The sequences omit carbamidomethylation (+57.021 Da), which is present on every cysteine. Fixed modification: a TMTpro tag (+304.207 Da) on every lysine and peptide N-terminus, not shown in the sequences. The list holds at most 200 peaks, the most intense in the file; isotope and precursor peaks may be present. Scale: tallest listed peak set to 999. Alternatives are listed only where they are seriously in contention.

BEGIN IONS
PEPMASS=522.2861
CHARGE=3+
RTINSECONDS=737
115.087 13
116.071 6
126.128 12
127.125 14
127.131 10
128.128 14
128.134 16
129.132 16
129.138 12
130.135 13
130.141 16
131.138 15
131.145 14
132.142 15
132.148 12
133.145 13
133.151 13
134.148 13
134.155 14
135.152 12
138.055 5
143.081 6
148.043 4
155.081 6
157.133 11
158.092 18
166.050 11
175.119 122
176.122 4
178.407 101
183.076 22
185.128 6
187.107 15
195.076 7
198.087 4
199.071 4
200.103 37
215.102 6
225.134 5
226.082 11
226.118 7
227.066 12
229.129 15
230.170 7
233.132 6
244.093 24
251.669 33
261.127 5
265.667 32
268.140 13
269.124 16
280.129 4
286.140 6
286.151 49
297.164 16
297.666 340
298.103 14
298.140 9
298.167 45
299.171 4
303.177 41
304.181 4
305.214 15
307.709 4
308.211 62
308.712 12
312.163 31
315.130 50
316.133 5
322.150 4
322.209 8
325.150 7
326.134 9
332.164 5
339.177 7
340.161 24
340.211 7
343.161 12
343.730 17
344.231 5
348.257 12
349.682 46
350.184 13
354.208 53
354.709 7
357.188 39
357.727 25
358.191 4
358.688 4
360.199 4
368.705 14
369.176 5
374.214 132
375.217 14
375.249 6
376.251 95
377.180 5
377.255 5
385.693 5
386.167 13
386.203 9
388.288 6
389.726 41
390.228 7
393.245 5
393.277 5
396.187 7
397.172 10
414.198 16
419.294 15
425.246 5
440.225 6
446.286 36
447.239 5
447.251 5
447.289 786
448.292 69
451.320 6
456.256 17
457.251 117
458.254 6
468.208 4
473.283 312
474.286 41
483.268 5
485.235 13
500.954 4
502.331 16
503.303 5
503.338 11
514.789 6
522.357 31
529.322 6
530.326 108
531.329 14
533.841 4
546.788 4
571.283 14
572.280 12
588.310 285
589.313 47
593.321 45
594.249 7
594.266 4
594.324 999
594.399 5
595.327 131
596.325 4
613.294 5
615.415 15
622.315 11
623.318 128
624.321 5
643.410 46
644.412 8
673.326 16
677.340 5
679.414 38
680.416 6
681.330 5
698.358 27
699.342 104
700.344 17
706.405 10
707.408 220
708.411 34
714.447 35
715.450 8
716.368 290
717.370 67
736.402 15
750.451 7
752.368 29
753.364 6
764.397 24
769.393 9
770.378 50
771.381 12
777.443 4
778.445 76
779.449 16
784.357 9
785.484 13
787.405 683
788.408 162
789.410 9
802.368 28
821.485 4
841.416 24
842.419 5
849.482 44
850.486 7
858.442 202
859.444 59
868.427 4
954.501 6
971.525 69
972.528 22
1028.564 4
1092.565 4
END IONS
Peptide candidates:
#1 AAM[+15.9949]LAAQDVAQR (secure, 99%)
Mods: oxidation on M3
Chemical formula: C59[13C]7H114N18[15N]2O21S
Explained intensity: 77%
Backbone bonds with an ion: 11 of 11
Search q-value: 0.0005
Source protein: Small ribosomal subunit protein uS11 (RPS14, P62263)
Neutral mass: 1563.836 Da
Peak assignments: internal-AA-CO (115.087) | reporter (126.128) | reporter (127.125) | reporter (127.131) | reporter (128.128) | reporter (128.134) | reporter (129.132) | reporter (129.138) | reporter (130.135) | reporter (130.141) | reporter (131.138) | reporter (131.145) | reporter (132.142) | reporter (132.148) | reporter (133.145) | reporter (133.151) | reporter (134.148) | reporter (134.155) | reporter (135.152) | internal-AA (143.081) | internal-LA-CO (157.133) | y1-NH3+ (158.092) | y1+ (175.119) | y1+ iso1 (176.122) | internal-LA (185.128) | internal-DV-CO (187.107) | internal-AQ (200.103) | internal-DV (215.102) | internal-M[+15.9949]L-CO (233.132) | internal-QD (244.093) | internal-M[+15.9949]L (261.127) | internal-DVA (286.140) | y2-NH3+ (286.151) | internal-VAQ (299.171) | y2+ (303.177) | y2+ iso1 (304.181) | intact tag (305.214) | internal-AQD (315.130) | internal-AQD iso1 (316.133) | internal-AM[+15.9949]L (332.164) | internal-QDV (343.161) | a1+ (348.257) | y6-H2O++ (349.682) | y6-H2O++ iso1 (350.184) | y3-NH3+ (357.188) | y3-NH3+ iso1 (358.191) | y6++ (358.688) | y3+ (374.214) | y3+ iso1 (375.217) | b1+ (376.251) | b1+ iso1 (377.255) | y7-NH3++ (385.693) | internal-AAQD (386.167) | internal-AQDV (414.198) | a2+ (419.294) | b2+ (447.289) | b2+ iso1 (448.292) | y4-NH3+ (456.256) | y4+ (473.283) | y4+ iso1 (474.286) | parent-CH4SO+++ (500.954) | b3-CH4SO+ (530.326) | b3-CH4SO+ iso1 (531.329) | y5-NH3+ (571.283) | y5+ (588.310) | y5+ iso1 (589.313) | b3+ (594.324) | b3+ iso1 (595.327) | b3+ iso2 (596.325) | b4-CH4SO+ (643.410) | b4-CH4SO+ iso1 (644.412) | a4+ (679.414) | a4+ iso1 (680.416) | y6-H2O+ (698.358) | y6-NH3+ (699.342) | y6-NH3+ iso1 (700.344) | b4+ (707.408) | b4+ iso1 (708.411) | b5-CH4SO+ (714.447) | b5-CH4SO+ iso1 (715.450) | y6+ (716.368) | y6+ iso1 (717.370) | a5+ (750.451) | y7-H2O+ (769.393) | y7-NH3+ (770.378) | y7-NH3+ iso1 (771.381) | b5+ (778.445) | b5+ iso1 (779.449) | b6-CH4SO+ (785.484) | y7+ (787.405) | y7+ iso1 (788.408) | y7+ iso2 (789.410) | a6+ (821.485) | y8-NH3+ (841.416) | y8-NH3+ iso1 (842.419) | b6+ (849.482) | b6+ iso1 (850.486) | y8+ (858.442) | y8+ iso1 (859.444) | y9-NH3+ (954.501) | y9+ (971.525) | y9+ iso1 (972.528) | b8-CH4SO+ (1028.564) | b8+ (1092.565)

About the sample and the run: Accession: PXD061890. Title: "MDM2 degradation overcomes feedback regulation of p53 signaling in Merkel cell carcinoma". Organism(s): Homo sapiens. Digestion protease: trypsin. Fragmentation was carried out by HCD, with Orbitrap Fusion Lumos as the instrument.